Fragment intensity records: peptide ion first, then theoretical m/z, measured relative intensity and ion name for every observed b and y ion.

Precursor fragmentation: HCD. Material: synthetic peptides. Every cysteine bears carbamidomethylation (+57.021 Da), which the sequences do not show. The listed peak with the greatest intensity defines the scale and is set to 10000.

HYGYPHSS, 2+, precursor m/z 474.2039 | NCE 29
193.082 (int. 1500)(y2)  301.130 (int. 8501)(b2)  330.141 (int. 2800)(y3)  358.151 (int. 1100)(b3)  378.167 (int. 8999)(b6^2)
421.683 (int. 5000)(b7^2)  427.194 (int. 9302)(y4)  521.214 (int. 10000)(b4)  618.267 (int. 9702)(b5)  647.278 (int. 2200)(y6)
810.342 (int. 6201)(y7)

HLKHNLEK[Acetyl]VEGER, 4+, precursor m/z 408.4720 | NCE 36
175.119 (int. 6802)(y1)  251.150 (int. 3899)(b2)  304.162 (int. 1000)(y2)  315.677 (int. 400)(b5^2)  361.183 (int. 10000)(y3)
372.219 (int. 3401)(b6^2)  380.203 (int. 1200)(y6^2)  436.741 (int. 5498)(b7^2)  490.226 (int. 7998)(y4)  516.304 (int. 400)(b4)
521.793 (int. 1500)(b8^2)  589.294 (int. 1300)(y5)  630.347 (int. 1300)(b5)  743.431 (int. 500)(b6)  872.474 (int. 400)(b7)

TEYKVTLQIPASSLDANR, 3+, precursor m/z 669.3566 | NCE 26
231.098 (int. 1100)(b2)  360.199 (int. 500)(y3)  418.232 (int. 100)(b7^2)  465.736 (int. 10000)(y9^2)  475.226 (int. 700)(y4)
482.261 (int. 2200)(b8^2)  522.278 (int. 700)(y10^2)  538.803 (int. 500)(b9^2)  588.310 (int. 700)(y5)  621.324 (int. 300)(b5)
675.342 (int. 700)(y6)  722.372 (int. 200)(b6)  762.374 (int. 2000)(y7)  833.411 (int. 1400)(y8)  835.456 (int. 700)(b7)
888.486 (int. 300)(y16^2)  930.464 (int. 9702)(y9)  963.515 (int. 3899)(b8)  1043.548 (int. 400)(y10)  1076.599 (int. 2900)(b9)

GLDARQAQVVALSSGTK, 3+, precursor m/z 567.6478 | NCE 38
147.113 (int. 1801)(y1)  171.113 (int. 2900)(b2)  248.160 (int. 2000)(y2)  286.140 (int. 1100)(b3)  305.182 (int. 3000)(y3)
356.690 (int. 700)(b7^2)  357.177 (int. 300)(b4)  392.214 (int. 4099)(y4)  420.720 (int. 1100)(b8^2)  470.254 (int. 800)(b9^2)
479.246 (int. 7002)(y5)  513.278 (int. 1000)(b5)  555.307 (int. 2800)(b11^2)  592.330 (int. 5000)(y6)  641.337 (int. 1300)(b6)
655.365 (int. 300)(b13^2)  663.367 (int. 10000)(y7)  708.402 (int. 1200)(y14^2)  712.374 (int. 3000)(b7)  762.436 (int. 5498)(y8)
765.915 (int. 1500)(y15^2)  840.432 (int. 8701)(b8)  861.504 (int. 1899)(y9)  939.501 (int. 4199)(b9)  1038.569 (int. 300)(b10)
1109.606 (int. 200)(b11)

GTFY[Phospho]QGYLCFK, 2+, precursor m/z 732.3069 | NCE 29
147.113 (int. 1400)(y1)  159.076 (int. 600)(b2)  294.181 (int. 2600)(y2)  306.145 (int. 600)(b3)  454.212 (int. 5698)(y3)
549.174 (int. 1400)(b4)  567.296 (int. 3799)(y4)  653.272 (int. 4299)(y9^2)  677.233 (int. 200)(b5)  703.796 (int. 200)(y10^2)
730.359 (int. 2000)(y5)  787.381 (int. 10000)(y6)  915.439 (int. 5801)(y7)  1158.469 (int. 7700)(y8)  1305.537 (int. 1801)(y9)

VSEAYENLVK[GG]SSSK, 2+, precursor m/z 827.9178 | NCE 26
147.113 (int. 600)(y1)  187.108 (int. 1700)(b2)  234.145 (int. 1300)(y2)  316.150 (int. 2300)(b3)  321.177 (int. 1801)(y3)
387.187 (int. 3701)(b4)  408.209 (int. 6499)(y4)  550.251 (int. 1500)(b5)  553.296 (int. 200)(y9^2)  624.317 (int. 200)(b10^2)
634.828 (int. 1700)(y10^2)  650.347 (int. 7402)(y5)  670.346 (int. 2400)(y11^2)  679.293 (int. 900)(b6)  734.868 (int. 3301)(y12^2)
749.415 (int. 6802)(y6)  778.384 (int. 4700)(y13^2)  793.336 (int. 900)(b7)  862.499 (int. 3401)(y7)  906.420 (int. 2400)(b8)
976.542 (int. 7900)(y8)  1005.489 (int. 1400)(b9)  1105.585 (int. 10000)(y9)  1247.627 (int. 1300)(b10)  1268.648 (int. 8701)(y10)
1334.659 (int. 400)(b11)  1339.685 (int. 3201)(y11)  1421.691 (int. 200)(b12)  1468.728 (int. 900)(y12)  1555.760 (int. 300)(y13)

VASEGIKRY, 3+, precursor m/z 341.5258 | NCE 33
171.113 (int. 600)(b2)  182.081 (int. 200)(y1)  233.642 (int. 100)(y3^2)  290.184 (int. 200)(y4^2)  318.695 (int. 2600)(y5^2)
338.182 (int. 1400)(y2)  383.216 (int. 1200)(y6^2)  426.732 (int. 5098)(y7^2)  462.251 (int. 2800)(y8^2)  466.277 (int. 3899)(y3)
579.361 (int. 1200)(y4)  636.383 (int. 10000)(y5)  765.425 (int. 3601)(y6)  852.457 (int. 1400)(y7)

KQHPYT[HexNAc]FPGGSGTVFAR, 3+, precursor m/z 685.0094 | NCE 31
175.119 (int. 700)(y1)  257.161 (int. 1000)(b2)  393.224 (int. 700)(y3)  394.220 (int. 10000)(b3)  474.749 (int. 5801)(y10^2)
492.293 (int. 500)(y4)  548.283 (int. 600)(y11^2)  593.341 (int. 300)(y5)  650.362 (int. 1100)(y6)  654.336 (int. 300)(b5)
737.394 (int. 1500)(y7)  794.416 (int. 1300)(y8)  851.437 (int. 2800)(y9)  948.490 (int. 8599)(y10)  1095.558 (int. 1801)(y11)

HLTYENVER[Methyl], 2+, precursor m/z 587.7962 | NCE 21
189.135 (int. 700)(y1)  251.150 (int. 7998)(b2)  352.198 (int. 900)(b3)  515.261 (int. 200)(b4)  519.267 (int. 200)(y8^2)
531.289 (int. 200)(y4)  644.304 (int. 300)(b5)  660.331 (int. 500)(y5)  823.394 (int. 1899)(y6)  924.442 (int. 10000)(y7)
986.458 (int. 600)(b8)  1037.526 (int. 1899)(y8)

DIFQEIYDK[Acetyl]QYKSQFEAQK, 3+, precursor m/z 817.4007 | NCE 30
147.113 (int. 1300)(y1)  229.118 (int. 6499)(b2)  275.171 (int. 1200)(y2)  346.208 (int. 2400)(y3)  376.187 (int. 1500)(b3)
475.251 (int. 1000)(y4)  483.256 (int. 100)(y8^2)  504.245 (int. 600)(b4)  564.788 (int. 200)(y9^2)  622.320 (int. 1000)(y5)
628.817 (int. 200)(y10^2)  633.288 (int. 1801)(b5)  713.870 (int. 3201)(y11^2)  746.372 (int. 300)(b6)  750.378 (int. 600)(y6)
771.383 (int. 4099)(y12^2)  837.410 (int. 3101)(y7)  852.915 (int. 9600)(y13^2)  909.457 (int. 7500)(y14^2)  973.978 (int. 10000)(y15^2)
1038.008 (int. 2800)(y16^2)  1111.542 (int. 3799)(y17^2)  1128.568 (int. 2300)(y9)  1256.627 (int. 800)(y10)  1426.733 (int. 600)(y11)
1541.759 (int. 600)(y12)  1704.823 (int. 400)(y13)

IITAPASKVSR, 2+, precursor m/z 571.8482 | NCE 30
175.119 (int. 500)(y1)  227.175 (int. 3601)(b2)  328.223 (int. 1801)(b3)  361.219 (int. 200)(y3)  372.722 (int. 4700)(y7^2)
399.260 (int. 300)(b4)  408.240 (int. 1400)(y8^2)  458.764 (int. 3201)(y9^2)  515.306 (int. 1700)(y10^2)  576.346 (int. 500)(y5)
647.383 (int. 600)(y6)  744.436 (int. 10000)(y7)  815.473 (int. 2000)(y8)  916.521 (int. 9702)(y9)  1029.605 (int. 400)(y10)

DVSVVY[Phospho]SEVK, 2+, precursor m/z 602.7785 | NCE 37
147.113 (int. 1600)(y1)  215.103 (int. 4800)(b2)  246.181 (int. 1801)(y2)  302.135 (int. 2000)(b3)  375.224 (int. 600)(y3)
401.203 (int. 200)(b4)  402.681 (int. 600)(y6^2)  462.256 (int. 2700)(y4)  500.271 (int. 100)(b5)  705.286 (int. 5801)(y5)
804.354 (int. 10000)(y6)  903.422 (int. 2100)(y7)  990.454 (int. 5298)(y8)